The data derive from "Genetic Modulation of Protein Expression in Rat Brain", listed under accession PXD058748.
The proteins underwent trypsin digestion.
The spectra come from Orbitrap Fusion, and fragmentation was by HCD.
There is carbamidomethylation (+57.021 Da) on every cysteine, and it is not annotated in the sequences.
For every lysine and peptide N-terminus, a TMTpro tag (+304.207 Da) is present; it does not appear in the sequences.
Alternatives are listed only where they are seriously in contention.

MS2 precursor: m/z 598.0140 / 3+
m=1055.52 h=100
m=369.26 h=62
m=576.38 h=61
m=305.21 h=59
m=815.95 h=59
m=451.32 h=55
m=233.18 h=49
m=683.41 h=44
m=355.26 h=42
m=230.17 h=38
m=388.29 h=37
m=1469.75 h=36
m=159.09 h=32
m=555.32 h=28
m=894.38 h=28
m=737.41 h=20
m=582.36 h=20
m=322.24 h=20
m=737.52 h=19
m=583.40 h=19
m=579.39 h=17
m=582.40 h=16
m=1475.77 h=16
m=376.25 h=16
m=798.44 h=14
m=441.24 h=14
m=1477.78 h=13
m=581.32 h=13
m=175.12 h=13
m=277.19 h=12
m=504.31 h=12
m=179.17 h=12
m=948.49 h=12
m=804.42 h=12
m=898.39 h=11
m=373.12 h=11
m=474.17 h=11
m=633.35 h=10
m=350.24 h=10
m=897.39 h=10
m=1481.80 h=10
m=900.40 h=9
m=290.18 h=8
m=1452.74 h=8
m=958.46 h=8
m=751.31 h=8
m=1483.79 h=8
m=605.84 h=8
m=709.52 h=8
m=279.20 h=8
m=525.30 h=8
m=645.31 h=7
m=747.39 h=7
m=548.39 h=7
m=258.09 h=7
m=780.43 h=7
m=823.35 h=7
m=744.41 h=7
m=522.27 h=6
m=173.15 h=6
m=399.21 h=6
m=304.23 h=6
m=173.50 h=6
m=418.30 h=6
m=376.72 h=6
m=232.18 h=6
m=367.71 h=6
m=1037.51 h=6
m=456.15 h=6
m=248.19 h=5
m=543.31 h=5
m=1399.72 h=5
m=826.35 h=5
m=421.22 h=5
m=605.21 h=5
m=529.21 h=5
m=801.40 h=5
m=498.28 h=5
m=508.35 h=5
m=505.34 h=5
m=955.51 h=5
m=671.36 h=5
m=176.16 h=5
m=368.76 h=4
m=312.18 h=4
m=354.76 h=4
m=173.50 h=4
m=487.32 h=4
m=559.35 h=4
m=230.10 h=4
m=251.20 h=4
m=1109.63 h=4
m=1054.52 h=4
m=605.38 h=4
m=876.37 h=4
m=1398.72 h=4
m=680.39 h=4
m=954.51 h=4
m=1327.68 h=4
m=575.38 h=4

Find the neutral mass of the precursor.
With 1.00728 as the proton mass, (m/z − 1.00728) × 3 = 1791.020 Da.

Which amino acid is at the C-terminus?
Residue: lysine (K).

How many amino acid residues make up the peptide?
7 residues long.

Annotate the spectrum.
y6 at 1055.52, b1^2 at 369.26, cleaved tag at 305.21, y1 at 451.32, y3 at 683.41, b4^2 at 555.32, y2 at 582.36, b1 at 737.52, y4 at 798.44, int PCD at 373.12, int PCDT at 474.17, y5 at 958.46, b5^2 at 605.84, a1 at 709.52, y4-H2O at 780.43, y6-H2O at 1037.51, int PCDTM at 605.21, b6^2 at 671.36, b4 at 1109.63

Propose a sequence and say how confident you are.
KPCDTMK - firm, 99%

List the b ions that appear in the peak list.
b1, b4, b5 and b6.

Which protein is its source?
Glutamate receptor 1 (Gria1, P19490), residues 730 to 736 (other genes whose proteins hold it: 3).

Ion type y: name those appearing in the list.
y1, y2, y3, y4, y5 and y6.